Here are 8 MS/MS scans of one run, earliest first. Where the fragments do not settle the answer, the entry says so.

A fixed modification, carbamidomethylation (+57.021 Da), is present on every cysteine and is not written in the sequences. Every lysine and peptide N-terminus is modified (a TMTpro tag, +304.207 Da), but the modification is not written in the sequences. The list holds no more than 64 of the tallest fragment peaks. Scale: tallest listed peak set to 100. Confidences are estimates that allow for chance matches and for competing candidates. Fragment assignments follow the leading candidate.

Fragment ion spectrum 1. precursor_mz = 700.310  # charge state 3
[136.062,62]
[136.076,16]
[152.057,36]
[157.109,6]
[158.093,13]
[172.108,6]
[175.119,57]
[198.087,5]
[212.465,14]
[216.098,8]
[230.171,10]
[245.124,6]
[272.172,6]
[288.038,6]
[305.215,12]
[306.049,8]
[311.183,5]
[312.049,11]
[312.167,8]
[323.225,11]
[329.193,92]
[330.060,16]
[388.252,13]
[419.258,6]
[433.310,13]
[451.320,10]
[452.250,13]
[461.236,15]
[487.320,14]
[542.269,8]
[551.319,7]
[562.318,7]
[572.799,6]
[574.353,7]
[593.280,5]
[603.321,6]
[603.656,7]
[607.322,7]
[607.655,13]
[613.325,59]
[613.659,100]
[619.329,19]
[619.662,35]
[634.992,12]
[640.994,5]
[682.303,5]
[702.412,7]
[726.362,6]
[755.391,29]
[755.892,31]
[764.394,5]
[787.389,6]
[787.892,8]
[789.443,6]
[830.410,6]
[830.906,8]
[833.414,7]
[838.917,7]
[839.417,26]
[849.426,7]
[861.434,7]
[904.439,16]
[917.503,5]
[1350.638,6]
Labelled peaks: 329.19: y3 | 175.12: y1 | 487.32: b2-CH4SO | 158.09: y1-NH3 | 452.25: b1 | 305.22: whole tag | 312.17: y3-NH3 | 542.27: y6-H3PO4 | 551.32: b2 | 157.11: y1-H2O | 311.18: y3-H2O | 682.30: y13-NH3²⁺
Peptide candidates:
#1 M[+15.9949]VS[+79.9663]QSQPGSRSGS[+79.9663]PGR at M+1 (20%)
#2 M[+15.9949]VSQSQPGS[+79.9663]RSGS[+79.9663]PGR at M+1 (15%)
#3 M[+15.9949]VSQS[+79.9663]QPGSRSGS[+79.9663]PGR at M+1 (10%)
Too few site-determining ions to place the modification firmly.

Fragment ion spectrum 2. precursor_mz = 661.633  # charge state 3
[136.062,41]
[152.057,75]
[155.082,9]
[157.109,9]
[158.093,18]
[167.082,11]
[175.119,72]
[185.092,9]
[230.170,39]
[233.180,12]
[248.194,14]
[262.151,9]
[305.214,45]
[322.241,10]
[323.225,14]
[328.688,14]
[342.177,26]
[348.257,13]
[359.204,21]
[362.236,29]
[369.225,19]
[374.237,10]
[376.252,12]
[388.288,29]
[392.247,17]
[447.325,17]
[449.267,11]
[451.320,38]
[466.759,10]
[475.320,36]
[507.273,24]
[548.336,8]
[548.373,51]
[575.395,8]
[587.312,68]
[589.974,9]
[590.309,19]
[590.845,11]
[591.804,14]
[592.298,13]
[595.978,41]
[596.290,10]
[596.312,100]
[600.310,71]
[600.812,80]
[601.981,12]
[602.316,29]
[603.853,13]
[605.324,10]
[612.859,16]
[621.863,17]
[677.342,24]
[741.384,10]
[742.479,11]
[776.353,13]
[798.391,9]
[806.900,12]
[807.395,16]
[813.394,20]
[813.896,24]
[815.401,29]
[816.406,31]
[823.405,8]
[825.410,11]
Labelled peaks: 600.81: y12²⁺ 13C | 175.12: y1 | 600.31: y12²⁺ | 305.21: whole tag | 342.18: y3-NH3 | 359.20: y3 | 158.09: y1-NH3 | 392.25: b1 | 776.35: y8 | 449.27: b2 | 262.15: y2 | 157.11: y1-H2O
Peptide candidates:
#1 SGS[+79.9663]S[+79.9663]PGLRDGSGTPSR at M+1 (75%)

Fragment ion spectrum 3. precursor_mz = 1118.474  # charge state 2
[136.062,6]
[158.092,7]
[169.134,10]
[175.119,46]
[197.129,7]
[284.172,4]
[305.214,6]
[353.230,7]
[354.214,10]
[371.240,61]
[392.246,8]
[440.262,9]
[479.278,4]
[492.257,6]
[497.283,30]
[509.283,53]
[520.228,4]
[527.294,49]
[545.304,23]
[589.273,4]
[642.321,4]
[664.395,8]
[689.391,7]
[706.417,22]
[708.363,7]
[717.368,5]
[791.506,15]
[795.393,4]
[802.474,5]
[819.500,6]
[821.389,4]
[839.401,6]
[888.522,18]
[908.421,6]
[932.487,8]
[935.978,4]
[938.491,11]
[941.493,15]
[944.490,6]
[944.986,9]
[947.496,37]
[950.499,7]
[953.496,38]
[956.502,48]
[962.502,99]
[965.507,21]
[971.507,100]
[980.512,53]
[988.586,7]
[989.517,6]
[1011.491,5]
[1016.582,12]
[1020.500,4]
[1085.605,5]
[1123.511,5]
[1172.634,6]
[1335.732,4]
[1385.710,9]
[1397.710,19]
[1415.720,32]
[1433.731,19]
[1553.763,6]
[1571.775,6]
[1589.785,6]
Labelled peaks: 371.24: y3 | 527.29: y5-H3PO4 | 175.12: y1 | 706.42: b4 | 888.52: b6-H3PO4 | 791.51: a5 | 1016.58: b7-H3PO4 | 354.21: y3-NH3 | 440.26: y4-H3PO4 | 392.25: b1 | 353.23: y3-H2O | 689.39: b4-NH3 | 158.09: y1-NH3 | 819.50: b5 | 305.21: whole tag | 802.47: b5-NH3 | 479.28: b2 | 642.32: y6-H3PO4 | 520.23: y4-H2O
Peptide candidates:
#1 SSARLS[+79.9663]QSS[+79.9663]QDSS[+79.9663]PVR (40%)
#2 SSARLS[+79.9663]QS[+79.9663]SQDSS[+79.9663]PVR (35%)
#3 SSARLS[+79.9663]QSSQDS[+79.9663]S[+79.9663]PVR (15%)
Too few site-determining ions to place the modification firmly.
Protein: Histone acetyltransferase KAT7 (Kat7, Q5SVQ0)

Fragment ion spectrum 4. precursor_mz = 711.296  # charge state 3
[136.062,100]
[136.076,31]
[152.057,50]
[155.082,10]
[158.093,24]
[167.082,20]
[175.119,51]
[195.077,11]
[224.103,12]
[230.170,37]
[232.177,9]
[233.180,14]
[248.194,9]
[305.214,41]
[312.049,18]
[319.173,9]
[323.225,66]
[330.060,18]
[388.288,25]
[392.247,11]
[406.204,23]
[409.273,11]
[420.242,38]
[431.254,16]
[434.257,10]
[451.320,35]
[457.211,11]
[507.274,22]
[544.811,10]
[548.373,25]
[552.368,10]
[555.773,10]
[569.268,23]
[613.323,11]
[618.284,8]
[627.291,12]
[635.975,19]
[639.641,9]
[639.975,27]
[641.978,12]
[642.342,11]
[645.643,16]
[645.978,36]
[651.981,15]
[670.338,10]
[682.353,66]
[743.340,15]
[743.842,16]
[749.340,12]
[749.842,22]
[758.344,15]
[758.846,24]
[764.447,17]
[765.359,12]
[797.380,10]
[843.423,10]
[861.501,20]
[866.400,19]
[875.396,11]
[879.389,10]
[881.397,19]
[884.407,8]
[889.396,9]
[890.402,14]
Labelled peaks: 682.35: y6 | 175.12: y1 | 305.21: whole tag | 420.24: b1 | 136.08: immonium Y | 158.09: y1-NH3 | 569.27: y5 | 406.20: y4 | 507.27: b2 | 866.40: y8-H2O | 642.34: a3 | 392.25: a1 | 670.34: b3 | 797.38: y7 | 319.17: y3 | 884.41: y8
Peptide candidates:
#1 DSYS[+79.9663]S[+79.9663]SRSDLYSSGR at M+1 (25%)
#2 DSYS[+79.9663]SS[+79.9663]RSDLYSSGR at M+1 (20%)
#3 DSYS[+79.9663]SSRS[+79.9663]DLYSSGR at M+1 (20%)
#4 DSYSS[+79.9663]S[+79.9663]RSDLYSSGR at M+1 (15%)
Too few site-determining ions to place the modification firmly.

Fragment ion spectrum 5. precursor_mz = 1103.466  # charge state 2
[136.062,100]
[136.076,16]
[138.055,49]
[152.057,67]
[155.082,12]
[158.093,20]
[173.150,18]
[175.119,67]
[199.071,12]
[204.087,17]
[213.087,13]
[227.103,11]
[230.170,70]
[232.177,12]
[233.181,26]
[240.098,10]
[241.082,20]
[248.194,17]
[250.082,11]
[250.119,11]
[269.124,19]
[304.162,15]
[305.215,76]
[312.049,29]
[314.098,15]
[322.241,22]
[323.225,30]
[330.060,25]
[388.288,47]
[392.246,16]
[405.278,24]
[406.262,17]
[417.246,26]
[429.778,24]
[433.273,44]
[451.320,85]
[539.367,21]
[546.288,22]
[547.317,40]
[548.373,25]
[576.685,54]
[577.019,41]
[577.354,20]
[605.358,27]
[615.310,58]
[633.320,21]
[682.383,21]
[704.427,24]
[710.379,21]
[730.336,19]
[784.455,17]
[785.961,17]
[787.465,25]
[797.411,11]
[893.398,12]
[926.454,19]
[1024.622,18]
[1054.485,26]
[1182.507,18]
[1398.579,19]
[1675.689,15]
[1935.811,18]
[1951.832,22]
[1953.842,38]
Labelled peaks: 305.22: whole tag | 175.12: y1 | 615.31: y5-H3PO4 | 433.27: b1 | 547.32: b2 | 417.25: y3 | 405.28: a1 | 546.29: y4 | 710.38: b3 | 682.38: a3 | 158.09: y1-NH3 | 730.34: y6-H3PO4 | 926.45: b5 | 136.08: immonium Y | 304.16: y2 | 893.40: y7-H3PO4 | 797.41: b4
Peptide candidates:
#1 QNYSESSNYDS[+79.9663]ELER at M+1 (85%)
Protein: Transcriptional regulator ATRX (Atrx, Q61687)
Residues the ladder does not order: S6-S11

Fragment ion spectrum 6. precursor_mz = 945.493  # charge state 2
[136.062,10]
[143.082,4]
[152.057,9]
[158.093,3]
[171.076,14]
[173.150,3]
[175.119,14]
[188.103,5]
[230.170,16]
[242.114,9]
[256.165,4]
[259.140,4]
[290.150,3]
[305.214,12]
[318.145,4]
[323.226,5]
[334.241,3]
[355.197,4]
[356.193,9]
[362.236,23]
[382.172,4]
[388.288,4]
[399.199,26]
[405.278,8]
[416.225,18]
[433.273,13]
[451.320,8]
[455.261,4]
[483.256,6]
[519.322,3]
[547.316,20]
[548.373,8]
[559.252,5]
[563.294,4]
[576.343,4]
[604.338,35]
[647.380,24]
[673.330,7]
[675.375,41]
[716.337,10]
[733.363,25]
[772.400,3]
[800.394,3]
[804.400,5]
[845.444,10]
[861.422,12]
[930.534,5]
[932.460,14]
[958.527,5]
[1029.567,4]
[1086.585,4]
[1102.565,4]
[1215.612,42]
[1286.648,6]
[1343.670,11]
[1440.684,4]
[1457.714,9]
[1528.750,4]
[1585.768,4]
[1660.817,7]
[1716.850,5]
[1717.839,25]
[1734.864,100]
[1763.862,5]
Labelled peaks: 1215.61: y13 | 675.38: b5 | 604.34: b4 | 399.20: y4-NH3 | 733.36: y7 | 647.38: a5 | 362.24: b1 | 547.32: b3 | 416.23: y4 | 171.08: internal-P[+15.9949]G | 932.46: y10 | 175.12: y1 | 433.27: b2 | 861.42: y9 | 305.21: whole tag | 1343.67: y15 | 716.34: y7-NH3 | 845.44: b7 | 242.11: internal-GAP[+15.9949] | 1457.71: y16 | 405.28: a2 | 1286.65: y14 | 483.26: internal-P[+15.9949]GIAGA | 958.53: b8 | 804.40: y8 | 930.53: a8 | 559.25: internal-P[+15.9949]GFP[+15.9949]GA | 1102.57: y12 | 143.08: internal-P[+15.9949]G-CO | 1528.75: y17 | 355.20: internal-AP[+15.9949]GI | 563.29: y5 | 576.34: a4 | 1086.59: b10 | 1440.68: y16-NH3 | 318.15: internal-P[+15.9949]GF | 1029.57: b9 | 158.09: y1-NH3 | 519.32: a3 | 334.24: a1
Peptide candidates:
#1 GANGAP[+15.9949]GIAGAP[+15.9949]GFP[+15.9949]GAR (75%)

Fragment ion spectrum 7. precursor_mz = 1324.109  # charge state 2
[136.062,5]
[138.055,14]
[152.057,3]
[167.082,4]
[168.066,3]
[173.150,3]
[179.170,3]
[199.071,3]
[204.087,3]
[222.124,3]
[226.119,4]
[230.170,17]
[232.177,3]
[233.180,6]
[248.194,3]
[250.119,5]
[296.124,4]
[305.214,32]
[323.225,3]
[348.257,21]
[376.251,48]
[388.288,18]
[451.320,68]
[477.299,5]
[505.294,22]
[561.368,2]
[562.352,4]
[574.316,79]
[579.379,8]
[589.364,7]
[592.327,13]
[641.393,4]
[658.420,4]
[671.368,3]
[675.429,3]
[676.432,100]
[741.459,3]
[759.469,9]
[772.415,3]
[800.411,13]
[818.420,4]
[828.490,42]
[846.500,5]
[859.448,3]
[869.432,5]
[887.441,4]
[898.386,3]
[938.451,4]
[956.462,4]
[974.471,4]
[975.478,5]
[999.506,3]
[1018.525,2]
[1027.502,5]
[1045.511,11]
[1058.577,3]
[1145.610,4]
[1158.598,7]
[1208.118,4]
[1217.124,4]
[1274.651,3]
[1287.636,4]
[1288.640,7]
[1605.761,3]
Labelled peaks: 676.43: y3 | 574.32: b3-H3PO4 | 451.32: y1 | 376.25: b1 | 305.21: whole tag | 505.29: b2 | 348.26: a1 | 800.41: b5-H3PO4 | 759.47: y4-H3PO4 | 579.38: y2 | 1158.60: b9-H3PO4 | 1288.64: b10-H3PO4 13C | 477.30: a2 | 846.50: y5-H3PO4 | 226.12: internal-PQ | 1287.64: b10-H3PO4 | 658.42: y3-H2O | 562.35: y2-NH3 | 671.37: b4-H3PO4 | 898.39: b5 | 561.37: y2-H2O
Peptide candidates:
#1 AES[+79.9663]PETSAVESTQST[+79.9663]PQK at M+2 (65%)
#2 AESPET[+79.9663]SAVESTQST[+79.9663]PQK at M+2 (10%)
#3 AESPETS[+79.9663]AVESTQST[+79.9663]PQK at M+2 (10%)
Too few site-determining ions to place the modification firmly.
Protein: Sister chromatid cohesion protein PDS5 homolog B (Pds5b, Q4VA53)

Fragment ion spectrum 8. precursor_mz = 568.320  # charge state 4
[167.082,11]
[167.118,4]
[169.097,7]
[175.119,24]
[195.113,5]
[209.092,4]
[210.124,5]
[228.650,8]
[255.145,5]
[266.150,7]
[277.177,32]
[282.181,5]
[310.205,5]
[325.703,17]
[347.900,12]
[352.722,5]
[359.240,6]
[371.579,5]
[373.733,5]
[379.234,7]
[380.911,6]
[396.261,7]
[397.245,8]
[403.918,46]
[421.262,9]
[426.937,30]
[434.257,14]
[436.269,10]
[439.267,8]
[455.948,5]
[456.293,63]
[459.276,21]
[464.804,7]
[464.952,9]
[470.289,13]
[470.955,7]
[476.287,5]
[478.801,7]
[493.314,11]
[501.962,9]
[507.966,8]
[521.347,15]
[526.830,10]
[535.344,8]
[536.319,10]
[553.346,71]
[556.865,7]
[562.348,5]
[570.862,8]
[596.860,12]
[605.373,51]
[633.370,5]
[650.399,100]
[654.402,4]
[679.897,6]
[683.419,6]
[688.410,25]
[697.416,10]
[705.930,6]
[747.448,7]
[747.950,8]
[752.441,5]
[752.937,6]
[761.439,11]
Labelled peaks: 650.40: y6 | 553.35: y5 | 456.29: y4 | 605.37: b8-H3PO4²⁺ | 277.18: y5²⁺ | 175.12: y1 | 325.70: y6²⁺ | 434.26: b1 | 470.29: b5-NH3²⁺ | 697.42: b10-H3PO4²⁺ | 536.32: y5-NH3 | 526.83: b6-NH3²⁺ | 535.34: b6²⁺ | 439.27: y4-NH3 | 228.65: y4²⁺ | 570.86: b7²⁺ | 266.15: internal-PPA | 478.80: b5²⁺ | 169.10: internal-PA | 379.23: internal-PPAL | 359.24: y3 | 380.91: b7³⁺ | 562.35: b7-NH3²⁺ | 633.37: y6-NH3 | 476.29: internal-PPPAL | 282.18: internal-PAL | 195.11: internal-PP | 373.73: b3²⁺ | 167.12: internal-PP-CO
Peptide candidates:
#1 ERRPLIAS[+79.9663]PSQPPPALR at M+1 (95%)
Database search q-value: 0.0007
Protein: E3 ubiquitin-protein ligase UHRF1 (Uhrf1, Q8VDF2)
Residues the ladder does not order: P4-L5, S8-Q11, A15-L16

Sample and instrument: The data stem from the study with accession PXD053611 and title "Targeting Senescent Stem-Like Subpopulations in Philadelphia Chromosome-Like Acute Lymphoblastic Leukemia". Taxon: Mus musculus. The sample: run type: fraction series; material: leukemia cells from xenograft; health: CRLF2-rearranged Ph-like B-cell acute lymphoblastic leukemia; treatment: ruxolitinib in vivo; extract: TiO2 phosphopeptide enrichment; mixed channels: ruxolitinib 0, 3, 7, 28, 56 days in two xenograft models; fraction: 7. Digestion of the proteins employed trypsin. Which instrument and fragmentation? Q Exactive HF and HCD.